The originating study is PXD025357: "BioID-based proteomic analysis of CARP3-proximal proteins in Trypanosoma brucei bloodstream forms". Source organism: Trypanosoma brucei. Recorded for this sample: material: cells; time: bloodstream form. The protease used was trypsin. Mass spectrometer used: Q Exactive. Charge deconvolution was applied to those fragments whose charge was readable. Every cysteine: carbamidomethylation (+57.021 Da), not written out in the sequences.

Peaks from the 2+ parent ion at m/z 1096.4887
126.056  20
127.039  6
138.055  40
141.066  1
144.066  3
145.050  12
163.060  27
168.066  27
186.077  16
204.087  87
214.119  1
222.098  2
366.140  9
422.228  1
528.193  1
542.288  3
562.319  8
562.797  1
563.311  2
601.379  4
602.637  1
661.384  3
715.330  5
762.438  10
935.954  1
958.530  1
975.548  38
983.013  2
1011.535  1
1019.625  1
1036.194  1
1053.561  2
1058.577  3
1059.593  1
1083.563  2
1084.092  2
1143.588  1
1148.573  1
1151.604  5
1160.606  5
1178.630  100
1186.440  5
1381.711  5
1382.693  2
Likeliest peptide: N[Glycan:HexNAc2Hex5]VTVGSATVK [probable, 90%]
Modified residues: an N-glycan of composition HexNAc2Hex5 on N1 | Theoretical neutral mass: 2190.9625 Da | Bond coverage: 3 of 9 | Observed mass: 2190.963 Da | Residues the ladder does not order: N1-V2, G5-K10
Ions assigned: HexNAc fragment oxonium = 138.06, HexNAc fragment oxonium = 144.07, HexNAc-2H2O oxonium = 168.07, HexNAc-H2O oxonium = 186.08, HexNAc oxonium = 204.09, b2 = 214.12, HexHexNAc oxonium = 366.14, Hex2HexNAc oxonium = 528.19, y6 = 562.32, y7 = 661.38, y8 = 762.44, Y0 = 975.55, Y1 = 1178.63, Y2 = 1381.71